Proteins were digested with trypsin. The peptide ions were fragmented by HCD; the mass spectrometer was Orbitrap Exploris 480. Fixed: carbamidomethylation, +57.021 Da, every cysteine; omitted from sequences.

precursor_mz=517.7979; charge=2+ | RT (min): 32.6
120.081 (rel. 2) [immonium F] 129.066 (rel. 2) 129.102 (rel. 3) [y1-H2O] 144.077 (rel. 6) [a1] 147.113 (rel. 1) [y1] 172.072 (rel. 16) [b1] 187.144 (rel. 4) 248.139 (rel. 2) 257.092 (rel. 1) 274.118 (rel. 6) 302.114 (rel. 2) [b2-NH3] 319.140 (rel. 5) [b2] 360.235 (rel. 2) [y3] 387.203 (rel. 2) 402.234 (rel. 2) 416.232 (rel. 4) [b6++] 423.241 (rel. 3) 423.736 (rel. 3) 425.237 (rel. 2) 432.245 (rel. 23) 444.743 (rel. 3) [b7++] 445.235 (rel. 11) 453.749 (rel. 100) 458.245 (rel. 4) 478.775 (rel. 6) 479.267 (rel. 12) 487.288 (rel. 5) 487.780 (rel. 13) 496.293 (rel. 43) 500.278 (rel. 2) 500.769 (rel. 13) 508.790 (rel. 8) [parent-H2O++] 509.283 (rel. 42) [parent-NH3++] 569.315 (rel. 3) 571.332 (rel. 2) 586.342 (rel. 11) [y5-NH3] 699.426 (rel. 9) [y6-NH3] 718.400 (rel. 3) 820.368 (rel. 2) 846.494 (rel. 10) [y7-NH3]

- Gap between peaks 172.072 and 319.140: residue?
  The gap comes to 147.068. The residue that fits is phenylalanine (F), residue mass 147.068.

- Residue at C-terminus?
  K (lysine).

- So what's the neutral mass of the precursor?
  1033.581 Da, where the mass equals 2 times (m/z − 1.00728).

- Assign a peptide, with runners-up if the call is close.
  (+43.01)-QFLSRRGK
ID confidence: high
Alternatives: none in contention